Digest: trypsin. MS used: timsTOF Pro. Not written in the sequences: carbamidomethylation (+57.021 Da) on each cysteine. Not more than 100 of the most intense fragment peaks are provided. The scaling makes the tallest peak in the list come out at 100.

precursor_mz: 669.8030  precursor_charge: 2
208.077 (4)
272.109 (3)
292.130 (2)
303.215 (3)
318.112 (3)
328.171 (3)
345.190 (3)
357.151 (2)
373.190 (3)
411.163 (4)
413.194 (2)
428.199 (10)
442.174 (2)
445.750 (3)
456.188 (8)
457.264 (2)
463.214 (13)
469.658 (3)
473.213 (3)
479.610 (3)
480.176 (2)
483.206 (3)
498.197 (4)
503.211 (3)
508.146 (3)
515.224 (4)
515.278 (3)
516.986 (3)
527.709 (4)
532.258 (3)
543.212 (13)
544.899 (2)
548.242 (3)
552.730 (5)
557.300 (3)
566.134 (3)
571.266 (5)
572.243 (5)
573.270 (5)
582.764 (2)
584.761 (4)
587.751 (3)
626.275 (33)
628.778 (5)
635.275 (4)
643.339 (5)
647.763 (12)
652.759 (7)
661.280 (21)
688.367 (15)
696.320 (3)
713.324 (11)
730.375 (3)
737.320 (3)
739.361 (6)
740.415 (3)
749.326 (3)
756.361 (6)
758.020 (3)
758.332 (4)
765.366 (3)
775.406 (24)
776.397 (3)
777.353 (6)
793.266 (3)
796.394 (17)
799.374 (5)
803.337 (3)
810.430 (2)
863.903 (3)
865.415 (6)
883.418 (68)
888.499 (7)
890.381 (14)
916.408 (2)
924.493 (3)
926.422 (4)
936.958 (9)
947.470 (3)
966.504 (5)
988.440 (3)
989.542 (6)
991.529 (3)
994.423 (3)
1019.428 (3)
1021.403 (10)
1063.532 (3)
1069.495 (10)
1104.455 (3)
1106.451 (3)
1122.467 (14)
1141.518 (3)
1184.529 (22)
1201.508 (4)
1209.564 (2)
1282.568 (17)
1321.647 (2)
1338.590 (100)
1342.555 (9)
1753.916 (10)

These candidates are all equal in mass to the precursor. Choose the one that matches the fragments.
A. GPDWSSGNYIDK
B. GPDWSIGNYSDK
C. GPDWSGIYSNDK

C, GPDWSGIYSNDK. Count of matched b and y ions: 6 for A, 8 for B and 10 for C.

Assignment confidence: 99%
Peak identities:
y4	463.214
y5	626.275
y6	739.361
y7	796.394
y8	883.418
y9	1069.495
y10	1184.529
b4	456.188
b5	543.212
b7	713.324
y8-18	865.415
a5	515.224
p-17^2	661.280
p	1338.590
internal-YSND	480.176
Looks chimeric with: HFQFESNMTLSGAAADKR/3 at m/z 670.66, with y2 303.215, b3 413.194, y8 775.406, b7 890.381, y10 989.542, b9 1122.467, y13 1321.647